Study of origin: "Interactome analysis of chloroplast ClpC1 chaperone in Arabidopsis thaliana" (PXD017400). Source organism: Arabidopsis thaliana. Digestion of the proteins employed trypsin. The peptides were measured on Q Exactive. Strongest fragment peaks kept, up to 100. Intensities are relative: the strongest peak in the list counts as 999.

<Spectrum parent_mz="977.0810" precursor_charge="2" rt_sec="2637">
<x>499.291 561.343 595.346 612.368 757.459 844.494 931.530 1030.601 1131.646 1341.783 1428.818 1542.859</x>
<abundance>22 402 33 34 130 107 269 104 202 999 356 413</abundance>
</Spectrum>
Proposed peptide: LAILNSPLTVSSPVPGLFK (confidence 0.99)
Chemical formula: C92H153N21O25
Precursor error: +6.5 ppm
Share of listed intensity explained: 99%
Bonds covered: 9 of 18
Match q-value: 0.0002
Measured neutral mass: 1952.147 Da
What each peak is: y(5) 561.343 | b(6)-NH3 595.346 | b(6) 612.368 | y(7) 757.459 | y(8) 844.494 | y(9) 931.530 | y(10) 1030.601 | y(11) 1131.646 | y(13) 1341.783 | y(14) 1428.818 | y(15) 1542.859